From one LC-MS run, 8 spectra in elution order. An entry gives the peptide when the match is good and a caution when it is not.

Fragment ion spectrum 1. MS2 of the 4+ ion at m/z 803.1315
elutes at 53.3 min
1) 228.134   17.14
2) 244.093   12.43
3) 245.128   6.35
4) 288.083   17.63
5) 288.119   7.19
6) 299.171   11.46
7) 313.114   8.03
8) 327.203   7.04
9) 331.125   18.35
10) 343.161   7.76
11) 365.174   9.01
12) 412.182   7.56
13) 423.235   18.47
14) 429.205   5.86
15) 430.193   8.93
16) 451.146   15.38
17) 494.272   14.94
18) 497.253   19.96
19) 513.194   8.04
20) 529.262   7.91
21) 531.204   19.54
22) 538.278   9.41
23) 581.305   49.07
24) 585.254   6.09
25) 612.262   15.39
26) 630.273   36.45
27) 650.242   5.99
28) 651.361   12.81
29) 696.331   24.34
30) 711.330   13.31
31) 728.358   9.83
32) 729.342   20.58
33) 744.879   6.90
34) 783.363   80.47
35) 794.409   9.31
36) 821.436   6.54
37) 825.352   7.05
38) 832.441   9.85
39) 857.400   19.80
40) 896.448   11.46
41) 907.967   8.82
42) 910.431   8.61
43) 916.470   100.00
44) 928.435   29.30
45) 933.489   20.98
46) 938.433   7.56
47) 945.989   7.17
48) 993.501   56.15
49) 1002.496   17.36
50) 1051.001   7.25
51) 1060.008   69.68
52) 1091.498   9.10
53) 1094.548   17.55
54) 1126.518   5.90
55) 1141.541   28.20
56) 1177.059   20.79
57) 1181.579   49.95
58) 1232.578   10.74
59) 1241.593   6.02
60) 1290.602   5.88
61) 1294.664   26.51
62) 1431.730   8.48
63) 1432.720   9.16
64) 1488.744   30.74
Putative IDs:
  AESN[+0.9840]QVVQAYN[+0.9840]GDPFVGHLSTPISDSAFTR: 0.85
  AESNQ[+0.9840]VVQAYN[+0.9840]GDPFVGHLSTPISDSAFTR: 0.15
The peaks do not settle the modification site.
Ion assignments for the first candidate:
1) 228.134   17.14 int(QV)
2) 244.093   12.43 int(N[+0.9840]Q)
3) 245.128   6.35 int(PF)
4) 288.083   17.63 int(N[+0.9840]GD)
5) 288.119   7.19 b3
6) 299.171   11.46 int(VQA)
7) 313.114   8.03 int(SN[+0.9840]Q-H2O)
8) 327.203   7.04 int(QVV)
9) 331.125   18.35 int(SN[+0.9840]Q)
10) 343.161   7.76 int(N[+0.9840]QV)
11) 365.174   9.01 none
12) 412.182   7.56 none
13) 423.235   18.47 y3
14) 429.205   5.86 none
15) 430.193   8.93 int(SN[+0.9840]QV)
16) 451.146   15.38 int(YN[+0.9840]GD)
17) 494.272   14.94 y4
18) 497.253   19.96 y9++
19) 513.194   8.04 b5-H2O
20) 529.262   7.91 none
21) 531.204   19.54 b5
22) 538.278   9.41 int(PFVGH)
23) 581.305   49.07 y5
24) 585.254   6.09 none
25) 612.262   15.39 b6-H2O
26) 630.273   36.45 b6
27) 650.242   5.99 none
28) 651.361   12.81 int(PFVGHL)
29) 696.331   24.34 y6
30) 711.330   13.31 b7-H2O
31) 728.358   9.83 none
32) 729.342   20.58 b7
33) 744.879   6.90 y14++
34) 783.363   80.47 y7
35) 794.409   9.31 y15++
36) 821.436   6.54 none
37) 825.352   7.05 none
38) 832.441   9.85 none
39) 857.400   19.80 b8
40) 896.448   11.46 y8
41) 907.967   8.82 none
42) 910.431   8.61 b9-H2O
43) 916.470   100.00 y17++
44) 928.435   29.30 b9
45) 933.489   20.98 none
46) 938.433   7.56 none
47) 945.989   7.17 none
48) 993.501   56.15 y9
49) 1002.496   17.36 y19++
50) 1051.001   7.25 y20-H2O++
51) 1060.008   69.68 y20++
52) 1091.498   9.10 b10
53) 1094.548   17.55 y10
54) 1126.518   5.90 none
55) 1141.541   28.20 y21++
56) 1177.059   20.79 y22++
57) 1181.579   49.95 y11
58) 1232.578   10.74 y23-NH3++
59) 1241.593   6.02 none
60) 1290.602   5.88 none
61) 1294.664   26.51 y12
62) 1431.730   8.48 y13
63) 1432.720   9.16 none
64) 1488.744   30.74 y14

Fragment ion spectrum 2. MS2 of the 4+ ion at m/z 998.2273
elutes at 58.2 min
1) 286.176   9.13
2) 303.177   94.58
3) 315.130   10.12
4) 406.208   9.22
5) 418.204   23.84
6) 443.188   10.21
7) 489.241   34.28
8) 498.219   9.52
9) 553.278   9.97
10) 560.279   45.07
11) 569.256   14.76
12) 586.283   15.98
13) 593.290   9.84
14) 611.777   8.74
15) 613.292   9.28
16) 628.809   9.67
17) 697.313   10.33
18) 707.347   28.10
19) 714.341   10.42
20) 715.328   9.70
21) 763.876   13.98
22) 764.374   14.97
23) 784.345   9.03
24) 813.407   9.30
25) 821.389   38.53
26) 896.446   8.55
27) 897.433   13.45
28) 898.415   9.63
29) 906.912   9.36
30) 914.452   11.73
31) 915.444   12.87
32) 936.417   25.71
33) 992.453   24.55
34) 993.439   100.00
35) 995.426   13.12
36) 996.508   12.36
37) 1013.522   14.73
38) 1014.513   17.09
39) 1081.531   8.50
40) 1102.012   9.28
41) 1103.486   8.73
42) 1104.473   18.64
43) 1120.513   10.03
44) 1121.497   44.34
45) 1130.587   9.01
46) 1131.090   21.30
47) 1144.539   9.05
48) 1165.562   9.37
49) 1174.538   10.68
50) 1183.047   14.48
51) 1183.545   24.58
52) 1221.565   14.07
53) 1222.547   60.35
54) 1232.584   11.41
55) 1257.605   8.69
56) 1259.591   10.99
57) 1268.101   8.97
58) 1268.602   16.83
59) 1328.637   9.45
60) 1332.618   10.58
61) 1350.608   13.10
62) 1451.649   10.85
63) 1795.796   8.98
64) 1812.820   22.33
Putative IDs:
  ALTDNAQ[+0.9840]SLVNGAAQAVYNKFPYTTQTQGN[+0.9840]NFAADQR: 0.30
  ALTDNAQSLVN[+0.9840]GAAQAVYNKFPYTTQTQGN[+0.9840]NFAADQR: 0.30
  ALTDN[+0.9840]AQSLVNGAAQAVYNKFPYTTQTQGN[+0.9840]NFAADQR: 0.05
  another sequence or form: 0.35
The peaks do not settle the modification site.
Ion assignments for the first candidate:
1) 286.176   9.13 b3
2) 303.177   94.58 y2
3) 315.130   10.12 int(NAQ[+0.9840])
4) 406.208   9.22 int(YNK)
5) 418.204   23.84 y3
6) 443.188   10.21 none
7) 489.241   34.28 y4
8) 498.219   9.52 b5-NH3
9) 553.278   9.97 int(YNKF)
10) 560.279   45.07 y5
11) 569.256   14.76 b6-NH3
12) 586.283   15.98 b6
13) 593.290   9.84 none
14) 611.777   8.74 y11++
15) 613.292   9.28 none
16) 628.809   9.67 none
17) 697.313   10.33 b7-H2O
18) 707.347   28.10 y6
19) 714.341   10.42 none
20) 715.328   9.70 b7
21) 763.876   13.98 none
22) 764.374   14.97 none
23) 784.345   9.03 b8-H2O
24) 813.407   9.30 none
25) 821.389   38.53 y7
26) 896.446   8.55 none
27) 897.433   13.45 b9-H2O
28) 898.415   9.63 b9-NH3
29) 906.912   9.36 y16++
30) 914.452   11.73 none
31) 915.444   12.87 b9
32) 936.417   25.71 y8
33) 992.453   24.55 none
34) 993.439   100.00 y9
35) 995.426   13.12 none
36) 996.508   12.36 b10-H2O
37) 1013.522   14.73 none
38) 1014.513   17.09 b10
39) 1081.531   8.50 none
40) 1102.012   9.28 none
41) 1103.486   8.73 y10-H2O
42) 1104.473   18.64 y10-NH3
43) 1120.513   10.03 none
44) 1121.497   44.34 y10
45) 1130.587   9.01 none
46) 1131.090   21.30 none
47) 1144.539   9.05 none
48) 1165.562   9.37 none
49) 1174.538   10.68 y20-NH3++
50) 1183.047   14.48 y20++
51) 1183.545   24.58 y20++ isotope
52) 1221.565   14.07 none
53) 1222.547   60.35 y11
54) 1232.584   11.41 y21++
55) 1257.605   8.69 none
56) 1259.591   10.99 y22-NH3++
57) 1268.101   8.97 y22++
58) 1268.602   16.83 y22++ isotope
59) 1328.637   9.45 none
60) 1332.618   10.58 none
61) 1350.608   13.10 y12
62) 1451.649   10.85 y13
63) 1795.796   8.98 y16-NH3
64) 1812.820   22.33 y16

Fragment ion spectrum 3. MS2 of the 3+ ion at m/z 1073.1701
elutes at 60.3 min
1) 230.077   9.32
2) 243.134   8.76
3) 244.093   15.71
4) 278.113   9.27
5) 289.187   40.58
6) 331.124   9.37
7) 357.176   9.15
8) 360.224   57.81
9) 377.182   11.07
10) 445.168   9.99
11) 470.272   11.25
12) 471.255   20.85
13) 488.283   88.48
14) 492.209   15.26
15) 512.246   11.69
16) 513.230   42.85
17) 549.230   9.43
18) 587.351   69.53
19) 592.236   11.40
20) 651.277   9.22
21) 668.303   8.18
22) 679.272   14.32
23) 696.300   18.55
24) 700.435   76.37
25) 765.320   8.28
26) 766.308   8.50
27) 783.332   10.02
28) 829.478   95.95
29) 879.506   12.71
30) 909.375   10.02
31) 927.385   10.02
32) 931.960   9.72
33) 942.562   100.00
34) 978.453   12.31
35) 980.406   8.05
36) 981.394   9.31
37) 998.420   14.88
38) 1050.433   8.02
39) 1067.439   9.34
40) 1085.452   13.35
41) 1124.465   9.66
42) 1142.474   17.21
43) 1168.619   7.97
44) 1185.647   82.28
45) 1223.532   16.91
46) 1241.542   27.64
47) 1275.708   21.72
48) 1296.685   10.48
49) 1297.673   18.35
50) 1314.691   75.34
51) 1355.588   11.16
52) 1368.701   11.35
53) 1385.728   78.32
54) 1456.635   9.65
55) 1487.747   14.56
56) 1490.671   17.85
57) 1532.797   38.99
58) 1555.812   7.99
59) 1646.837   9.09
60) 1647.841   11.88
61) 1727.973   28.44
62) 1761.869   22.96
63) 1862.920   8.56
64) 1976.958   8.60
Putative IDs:
  VNYN[+0.9840]GFSGSASGVNTN[+0.9840]NFAENELELVQAAAK: 0.65
  VNYN[+0.9840]GFSGSASGVNTNN[+0.9840]FAENELELVQAAAK: 0.30
The peaks do not settle the modification site.
Ion assignments for the first candidate:
1) 230.077   9.32 int(N[+0.9840]N)
2) 243.134   8.76 int(EL)
3) 244.093   15.71 int(EN)
4) 278.113   9.27 int(NY)
5) 289.187   40.58 y3
6) 331.124   9.37 int(NTN[+0.9840])
7) 357.176   9.15 int(NEL)
8) 360.224   57.81 y4
9) 377.182   11.07 b3
10) 445.168   9.99 int(NTN[+0.9840]N)
11) 470.272   11.25 none
12) 471.255   20.85 y5-NH3
13) 488.283   88.48 y5
14) 492.209   15.26 b4
15) 512.246   11.69 none
16) 513.230   42.85 none
17) 549.230   9.43 b5
18) 587.351   69.53 y6
19) 592.236   11.40 none
20) 651.277   9.22 none
21) 668.303   8.18 a6
22) 679.272   14.32 b6-NH3
23) 696.300   18.55 b6
24) 700.435   76.37 y7
25) 765.320   8.28 b7-H2O
26) 766.308   8.50 b7-NH3
27) 783.332   10.02 b7
28) 829.478   95.95 y8
29) 879.506   12.71 none
30) 909.375   10.02 b9-H2O
31) 927.385   10.02 b9
32) 931.960   9.72 y17++
33) 942.562   100.00 y9
34) 978.453   12.31 none
35) 980.406   8.05 b10-H2O
36) 981.394   9.31 b10-NH3
37) 998.420   14.88 b10
38) 1050.433   8.02 none
39) 1067.439   9.34 b11-H2O
40) 1085.452   13.35 b11
41) 1124.465   9.66 b12-H2O
42) 1142.474   17.21 b12
43) 1168.619   7.97 y11-NH3
44) 1185.647   82.28 y11
45) 1223.532   16.91 b13-H2O
46) 1241.542   27.64 b13
47) 1275.708   21.72 none
48) 1296.685   10.48 y12-H2O
49) 1297.673   18.35 y12-NH3
50) 1314.691   75.34 y12
51) 1355.588   11.16 b14
52) 1368.701   11.35 y13-NH3
53) 1385.728   78.32 y13
54) 1456.635   9.65 b15
55) 1487.747   14.56 none
56) 1490.671   17.85 none
57) 1532.797   38.99 y14
58) 1555.812   7.99 none
59) 1646.837   9.09 y15
60) 1647.841   11.88 y15 isotope
61) 1727.973   28.44 none
62) 1761.869   22.96 y16
63) 1862.920   8.56 y17
64) 1976.958   8.60 y18

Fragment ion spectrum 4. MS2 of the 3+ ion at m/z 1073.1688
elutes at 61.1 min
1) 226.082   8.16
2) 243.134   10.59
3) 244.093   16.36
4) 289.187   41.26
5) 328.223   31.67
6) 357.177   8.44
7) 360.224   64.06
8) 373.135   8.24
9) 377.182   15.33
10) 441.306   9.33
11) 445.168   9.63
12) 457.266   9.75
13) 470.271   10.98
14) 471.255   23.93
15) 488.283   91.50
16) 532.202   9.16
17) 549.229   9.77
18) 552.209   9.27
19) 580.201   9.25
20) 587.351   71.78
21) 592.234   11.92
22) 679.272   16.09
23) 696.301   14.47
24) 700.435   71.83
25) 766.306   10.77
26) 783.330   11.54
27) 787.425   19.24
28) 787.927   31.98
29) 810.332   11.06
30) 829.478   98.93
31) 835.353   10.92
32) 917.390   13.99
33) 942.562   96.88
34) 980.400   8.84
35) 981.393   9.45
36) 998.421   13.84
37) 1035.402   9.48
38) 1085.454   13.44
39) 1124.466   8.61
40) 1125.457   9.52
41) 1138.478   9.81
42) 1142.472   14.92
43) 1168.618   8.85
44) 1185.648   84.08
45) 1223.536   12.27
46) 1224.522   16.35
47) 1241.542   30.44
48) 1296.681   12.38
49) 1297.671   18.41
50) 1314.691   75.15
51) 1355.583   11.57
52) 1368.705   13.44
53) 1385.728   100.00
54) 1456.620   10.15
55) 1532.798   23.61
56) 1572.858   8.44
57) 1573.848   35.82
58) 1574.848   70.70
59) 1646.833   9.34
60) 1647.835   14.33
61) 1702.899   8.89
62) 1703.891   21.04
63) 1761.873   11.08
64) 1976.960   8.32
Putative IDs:
  VNYN[+0.9840]GFSGSASGVNTNN[+0.9840]FAENELELVQAAAK: 0.50
  VNYN[+0.9840]GFSGSASGVNTN[+0.9840]NFAENELELVQAAAK: 0.40
The peaks do not settle the modification site.
Ion assignments for the first candidate:
1) 226.082   8.16 int(EN-H2O)
2) 243.134   10.59 int(EL)
3) 244.093   16.36 int(EN)
4) 289.187   41.26 y3
5) 328.223   31.67 none
6) 357.177   8.44 int(NEL)
7) 360.224   64.06 y4
8) 373.135   8.24 int(ENE)
9) 377.182   15.33 b3
10) 441.306   9.33 none
11) 445.168   9.63 int(NTNN[+0.9840])
12) 457.266   9.75 none
13) 470.271   10.98 none
14) 471.255   23.93 y5-NH3
15) 488.283   91.50 y5
16) 532.202   9.16 b5-NH3
17) 549.229   9.77 b5
18) 552.209   9.27 none
19) 580.201   9.25 none
20) 587.351   71.78 y6
21) 592.234   11.92 none
22) 679.272   16.09 b6-NH3
23) 696.301   14.47 b6
24) 700.435   71.83 y7
25) 766.306   10.77 b7-NH3
26) 783.330   11.54 b7
27) 787.425   19.24 none
28) 787.927   31.98 none
29) 810.332   11.06 none
30) 829.478   98.93 y8
31) 835.353   10.92 none
32) 917.390   13.99 none
33) 942.562   96.88 y9
34) 980.400   8.84 none
35) 981.393   9.45 b10-NH3
36) 998.421   13.84 b10
37) 1035.402   9.48 none
38) 1085.454   13.44 b11
39) 1124.466   8.61 b12-H2O
40) 1125.457   9.52 b12-NH3
41) 1138.478   9.81 none
42) 1142.472   14.92 b12
43) 1168.618   8.85 y11-NH3
44) 1185.648   84.08 y11
45) 1223.536   12.27 b13-H2O
46) 1224.522   16.35 b13-NH3
47) 1241.542   30.44 b13
48) 1296.681   12.38 y12-H2O
49) 1297.671   18.41 y12-NH3
50) 1314.691   75.15 y12
51) 1355.583   11.57 b14
52) 1368.705   13.44 y13-NH3
53) 1385.728   100.00 y13
54) 1456.620   10.15 none
55) 1532.798   23.61 y14
56) 1572.858   8.44 none
57) 1573.848   35.82 none
58) 1574.848   70.70 none
59) 1646.833   9.34 none
60) 1647.835   14.33 y15
61) 1702.899   8.89 none
62) 1703.891   21.04 none
63) 1761.873   11.08 y16
64) 1976.960   8.32 y18

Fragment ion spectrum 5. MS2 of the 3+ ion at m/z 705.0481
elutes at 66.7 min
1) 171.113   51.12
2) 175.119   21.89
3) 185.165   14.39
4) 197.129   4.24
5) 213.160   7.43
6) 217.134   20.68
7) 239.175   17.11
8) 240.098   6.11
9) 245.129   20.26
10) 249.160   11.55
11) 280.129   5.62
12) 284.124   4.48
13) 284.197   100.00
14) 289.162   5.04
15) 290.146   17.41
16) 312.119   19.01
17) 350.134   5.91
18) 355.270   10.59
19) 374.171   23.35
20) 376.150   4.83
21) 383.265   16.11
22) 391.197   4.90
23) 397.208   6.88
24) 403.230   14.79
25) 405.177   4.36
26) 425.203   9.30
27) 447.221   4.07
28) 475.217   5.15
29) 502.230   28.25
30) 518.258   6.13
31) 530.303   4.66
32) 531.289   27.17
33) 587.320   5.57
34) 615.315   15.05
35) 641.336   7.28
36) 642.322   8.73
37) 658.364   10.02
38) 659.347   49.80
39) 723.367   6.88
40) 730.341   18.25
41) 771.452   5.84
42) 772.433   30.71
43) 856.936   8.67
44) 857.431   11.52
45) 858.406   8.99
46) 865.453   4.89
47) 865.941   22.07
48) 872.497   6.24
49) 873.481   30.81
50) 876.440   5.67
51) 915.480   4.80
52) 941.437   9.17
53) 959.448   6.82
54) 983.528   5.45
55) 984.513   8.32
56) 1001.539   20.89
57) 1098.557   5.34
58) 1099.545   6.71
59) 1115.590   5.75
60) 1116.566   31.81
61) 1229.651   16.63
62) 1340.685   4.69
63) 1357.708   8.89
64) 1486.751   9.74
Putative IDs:
  AVIVPFEQLN[+0.9840]QTLQQIN[+0.9840]R: 0.98
Ion assignments:
1) 171.113   51.12 b2
2) 175.119   21.89 y1
3) 185.165   14.39 int(VI-CO)
4) 197.129   4.24 int(VP)
5) 213.160   7.43 int(VI)
6) 217.134   20.68 int(PF-CO)
7) 239.175   17.11 none
8) 240.098   6.11 none
9) 245.129   20.26 int(PF)
10) 249.160   11.55 none
11) 280.129   5.62 none
12) 284.124   4.48 none
13) 284.197   100.00 b3
14) 289.162   5.04 none
15) 290.146   17.41 y2
16) 312.119   19.01 none
17) 350.134   5.91 none
18) 355.270   10.59 a4
19) 374.171   23.35 int(PFE)
20) 376.150   4.83 none
21) 383.265   16.11 b4
22) 391.197   4.90 none
23) 397.208   6.88 none
24) 403.230   14.79 y3
25) 405.177   4.36 int(FEQ)
26) 425.203   9.30 none
27) 447.221   4.07 none
28) 475.217   5.15 none
29) 502.230   28.25 int(PFEQ)
30) 518.258   6.13 int(FEQL)
31) 530.303   4.66 none
32) 531.289   27.17 y4
33) 587.320   5.57 none
34) 615.315   15.05 int(PFEQL)
35) 641.336   7.28 none
36) 642.322   8.73 y5-NH3
37) 658.364   10.02 none
38) 659.347   49.80 y5
39) 723.367   6.88 none
40) 730.341   18.25 int(PFEQLN[+0.9840])
41) 771.452   5.84 none
42) 772.433   30.71 y6
43) 856.936   8.67 y14-H2O++
44) 857.431   11.52 y14-NH3++
45) 858.406   8.99 none
46) 865.453   4.89 none
47) 865.941   22.07 y14++
48) 872.497   6.24 none
49) 873.481   30.81 y7
50) 876.440   5.67 none
51) 915.480   4.80 y15++
52) 941.437   9.17 none
53) 959.448   6.82 none
54) 983.528   5.45 y8-H2O
55) 984.513   8.32 y8-NH3
56) 1001.539   20.89 y8
57) 1098.557   5.34 y9-H2O
58) 1099.545   6.71 y9-NH3
59) 1115.590   5.75 none
60) 1116.566   31.81 y9
61) 1229.651   16.63 y10
62) 1340.685   4.69 y11-NH3
63) 1357.708   8.89 y11
64) 1486.751   9.74 y12

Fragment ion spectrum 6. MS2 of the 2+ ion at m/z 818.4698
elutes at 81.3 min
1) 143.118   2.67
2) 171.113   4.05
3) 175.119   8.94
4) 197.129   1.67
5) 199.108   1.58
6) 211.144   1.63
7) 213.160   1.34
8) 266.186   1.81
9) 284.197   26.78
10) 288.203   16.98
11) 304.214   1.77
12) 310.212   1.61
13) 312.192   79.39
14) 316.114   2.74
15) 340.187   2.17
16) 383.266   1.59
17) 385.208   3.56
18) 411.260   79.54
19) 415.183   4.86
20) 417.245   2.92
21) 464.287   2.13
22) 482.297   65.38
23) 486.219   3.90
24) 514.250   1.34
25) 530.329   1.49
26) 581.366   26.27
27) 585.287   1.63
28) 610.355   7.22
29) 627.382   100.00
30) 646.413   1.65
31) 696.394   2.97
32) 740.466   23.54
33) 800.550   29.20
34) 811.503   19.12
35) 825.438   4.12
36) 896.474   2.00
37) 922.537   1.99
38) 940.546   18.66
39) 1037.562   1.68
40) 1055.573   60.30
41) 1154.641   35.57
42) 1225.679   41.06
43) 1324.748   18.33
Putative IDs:
  [+27.9949]-LGIVAVDEAIPLELR: 0.85
  another sequence or form: 0.15
Ion assignments:
1) 143.118   2.67 none
2) 171.113   4.05 a2
3) 175.119   8.94 y1
4) 197.129   1.67 none
5) 199.108   1.58 b2
6) 211.144   1.63 int(IP)
7) 213.160   1.34 int(IV)
8) 266.186   1.81 none
9) 284.197   26.78 a3
10) 288.203   16.98 y2
11) 304.214   1.77 none
12) 310.212   1.61 none
13) 312.192   79.39 b3
14) 316.114   2.74 int(DEA)
15) 340.187   2.17 int(PLE)
16) 383.266   1.59 a4
17) 385.208   3.56 int(VAVD)
18) 411.260   79.54 b4
19) 415.183   4.86 int(AVDE)
20) 417.245   2.92 y3
21) 464.287   2.13 b5-H2O
22) 482.297   65.38 b5
23) 486.219   3.90 none
24) 514.250   1.34 none
25) 530.329   1.49 y4
26) 581.366   26.27 b6
27) 585.287   1.63 none
28) 610.355   7.22 y5-NH3
29) 627.382   100.00 y5
30) 646.413   1.65 none
31) 696.394   2.97 b7
32) 740.466   23.54 y6
33) 800.550   29.20 none
34) 811.503   19.12 y7
35) 825.438   4.12 b8
36) 896.474   2.00 b9
37) 922.537   1.99 y8-H2O
38) 940.546   18.66 y8
39) 1037.562   1.68 y9-H2O
40) 1055.573   60.30 y9
41) 1154.641   35.57 y10
42) 1225.679   41.06 y11
43) 1324.748   18.33 y12

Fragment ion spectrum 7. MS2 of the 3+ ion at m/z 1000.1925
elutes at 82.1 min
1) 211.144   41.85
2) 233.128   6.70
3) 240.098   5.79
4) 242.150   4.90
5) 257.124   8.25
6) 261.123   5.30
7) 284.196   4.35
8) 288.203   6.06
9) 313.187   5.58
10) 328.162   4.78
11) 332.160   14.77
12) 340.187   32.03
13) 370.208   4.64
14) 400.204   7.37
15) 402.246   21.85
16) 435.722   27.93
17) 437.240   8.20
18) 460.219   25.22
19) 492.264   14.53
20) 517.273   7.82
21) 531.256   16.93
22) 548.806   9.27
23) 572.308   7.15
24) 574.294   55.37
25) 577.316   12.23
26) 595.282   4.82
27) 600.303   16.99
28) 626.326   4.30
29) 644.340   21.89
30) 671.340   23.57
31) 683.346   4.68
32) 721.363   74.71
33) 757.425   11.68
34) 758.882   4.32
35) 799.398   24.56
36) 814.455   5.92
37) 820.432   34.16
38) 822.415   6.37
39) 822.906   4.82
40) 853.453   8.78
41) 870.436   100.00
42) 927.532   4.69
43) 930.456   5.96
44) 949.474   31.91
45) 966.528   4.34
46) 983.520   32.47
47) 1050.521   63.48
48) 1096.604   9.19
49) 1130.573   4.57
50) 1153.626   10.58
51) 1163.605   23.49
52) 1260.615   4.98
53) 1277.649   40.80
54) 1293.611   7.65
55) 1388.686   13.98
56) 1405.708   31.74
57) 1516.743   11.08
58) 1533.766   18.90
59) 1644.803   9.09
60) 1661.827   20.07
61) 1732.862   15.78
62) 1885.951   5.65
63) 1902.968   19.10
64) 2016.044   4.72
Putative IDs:
  [+26.0157]-IAEPYAQALIGLAQQQNLTEVFGDNLR: 0.85
  another sequence or form: 0.15
Ion assignments:
1) 211.144   41.85 b2
2) 233.128   6.70 int(PY-CO)
3) 240.098   5.79 none
4) 242.150   4.90 int(GLA)
5) 257.124   8.25 int(QQ)
6) 261.123   5.30 int(PY)
7) 284.196   4.35 int(LIG)
8) 288.203   6.06 y2
9) 313.187   5.58 int(QAL)
10) 328.162   4.78 int(AQQ)
11) 332.160   14.77 int(PYA)
12) 340.187   32.03 b3
13) 370.208   4.64 int(GLAQ)
14) 400.204   7.37 none
15) 402.246   21.85 y3
16) 435.722   27.93 none
17) 437.240   8.20 b4
18) 460.219   25.22 int(PYAQ)
19) 492.264   14.53 none
20) 517.273   7.82 y4
21) 531.256   16.93 int(PYAQA)
22) 548.806   9.27 none
23) 572.308   7.15 a5
24) 574.294   55.37 y5
25) 577.316   12.23 none
26) 595.282   4.82 none
27) 600.303   16.99 b5
28) 626.326   4.30 none
29) 644.340   21.89 int(PYAQAL)
30) 671.340   23.57 b6
31) 683.346   4.68 none
32) 721.363   74.71 y6
33) 757.425   11.68 none
34) 758.882   4.32 none
35) 799.398   24.56 b7
36) 814.455   5.92 none
37) 820.432   34.16 y7
38) 822.415   6.37 y14-H2O++
39) 822.906   4.82 y14-NH3++
40) 853.453   8.78 none
41) 870.436   100.00 b8
42) 927.532   4.69 none
43) 930.456   5.96 none
44) 949.474   31.91 y8
45) 966.528   4.34 none
46) 983.520   32.47 b9
47) 1050.521   63.48 y9
48) 1096.604   9.19 b10
49) 1130.573   4.57 none
50) 1153.626   10.58 b11
51) 1163.605   23.49 y10
52) 1260.615   4.98 y11-NH3
53) 1277.649   40.80 y11
54) 1293.611   7.65 none
55) 1388.686   13.98 y12-NH3
56) 1405.708   31.74 y12
57) 1516.743   11.08 y13-NH3
58) 1533.766   18.90 y13
59) 1644.803   9.09 y14-NH3
60) 1661.827   20.07 y14
61) 1732.862   15.78 y15
62) 1885.951   5.65 y17-NH3
63) 1902.968   19.10 y17
64) 2016.044   4.72 y18

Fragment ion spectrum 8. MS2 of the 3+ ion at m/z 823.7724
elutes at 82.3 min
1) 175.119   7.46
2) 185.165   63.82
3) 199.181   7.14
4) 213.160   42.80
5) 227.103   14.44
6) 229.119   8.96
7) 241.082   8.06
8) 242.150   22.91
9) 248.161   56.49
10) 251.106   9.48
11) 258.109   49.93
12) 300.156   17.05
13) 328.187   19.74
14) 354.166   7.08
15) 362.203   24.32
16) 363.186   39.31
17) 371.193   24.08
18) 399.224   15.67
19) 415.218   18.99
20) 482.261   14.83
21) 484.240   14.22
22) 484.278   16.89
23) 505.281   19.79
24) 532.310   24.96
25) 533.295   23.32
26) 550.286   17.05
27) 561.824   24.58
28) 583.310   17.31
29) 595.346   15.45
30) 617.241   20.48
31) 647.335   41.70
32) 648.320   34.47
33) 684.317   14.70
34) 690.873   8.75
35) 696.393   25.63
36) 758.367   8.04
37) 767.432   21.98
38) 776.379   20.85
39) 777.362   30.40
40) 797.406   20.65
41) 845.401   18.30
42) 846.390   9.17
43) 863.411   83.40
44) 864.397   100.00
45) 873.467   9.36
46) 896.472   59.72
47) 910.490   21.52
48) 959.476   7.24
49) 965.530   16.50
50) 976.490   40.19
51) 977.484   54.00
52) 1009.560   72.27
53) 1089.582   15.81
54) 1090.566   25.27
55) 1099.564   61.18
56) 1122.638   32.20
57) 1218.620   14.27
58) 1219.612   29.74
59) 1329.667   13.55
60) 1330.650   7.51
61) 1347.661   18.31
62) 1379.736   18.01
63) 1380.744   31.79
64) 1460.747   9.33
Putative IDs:
  IVDSPALAEIIQ[+0.9840]ELLSEN[+0.9840]GINTK: 0.50
  IVDSPALAEIIQELLSEN[+0.9840]GIN[+0.9840]TK: 0.30
  IVDSPALAEIIQ[+0.9840]ELLSENGIN[+0.9840]TK: 0.15
The peaks do not settle the modification site.
Ion assignments for the first candidate:
1) 175.119   7.46 none
2) 185.165   63.82 a2
3) 199.181   7.14 none
4) 213.160   42.80 b2
5) 227.103   14.44 none
6) 229.119   8.96 none
7) 241.082   8.06 none
8) 242.150   22.91 none
9) 248.161   56.49 y2
10) 251.106   9.48 none
11) 258.109   49.93 none
12) 300.156   17.05 none
13) 328.187   19.74 b3
14) 354.166   7.08 none
15) 362.203   24.32 y3
16) 363.186   39.31 none
17) 371.193   24.08 none
18) 399.224   15.67 none
19) 415.218   18.99 b4
20) 482.261   14.83 int(PALAE)
21) 484.240   14.22 none
22) 484.278   16.89 none
23) 505.281   19.79 none
24) 532.310   24.96 y5
25) 533.295   23.32 none
26) 550.286   17.05 none
27) 561.824   24.58 none
28) 583.310   17.31 b6
29) 595.346   15.45 int(PALAEI)
30) 617.241   20.48 none
31) 647.335   41.70 y6
32) 648.320   34.47 none
33) 684.317   14.70 none
34) 690.873   8.75 none
35) 696.393   25.63 b7
36) 758.367   8.04 y7-H2O
37) 767.432   21.98 b8
38) 776.379   20.85 y7
39) 777.362   30.40 none
40) 797.406   20.65 none
41) 845.401   18.30 y8-H2O
42) 846.390   9.17 y8-NH3
43) 863.411   83.40 y8
44) 864.397   100.00 none
45) 873.467   9.36 none
46) 896.472   59.72 b9
47) 910.490   21.52 none
48) 959.476   7.24 y9-NH3
49) 965.530   16.50 none
50) 976.490   40.19 y9
51) 977.484   54.00 none
52) 1009.560   72.27 b10
53) 1089.582   15.81 y10
54) 1090.566   25.27 none
55) 1099.564   61.18 none
56) 1122.638   32.20 b11
57) 1218.620   14.27 y11
58) 1219.612   29.74 none
59) 1329.667   13.55 y12-H2O
60) 1330.650   7.51 y12-NH3
61) 1347.661   18.31 y12
62) 1379.736   18.01 none
63) 1380.744   31.79 none
64) 1460.747   9.33 y13

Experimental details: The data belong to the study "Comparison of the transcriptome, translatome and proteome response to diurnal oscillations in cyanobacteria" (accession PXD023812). Sample: Synechocystis sp. PCC 6803 substr. GT-I. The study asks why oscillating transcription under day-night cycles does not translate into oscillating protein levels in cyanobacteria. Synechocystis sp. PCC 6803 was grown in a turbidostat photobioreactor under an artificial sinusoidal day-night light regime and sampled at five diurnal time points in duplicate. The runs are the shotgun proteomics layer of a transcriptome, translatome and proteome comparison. Conditions of this sample: strain: PCC 6803 substrain GT-I; material: cells; medium: BG-11; setting: turbidostat photobioreactor, artificial day-night light regime, 7% CO2. The enzyme used for digestion was trypsin. Which instrument and fragmentation? Q Exactive HF and HCD.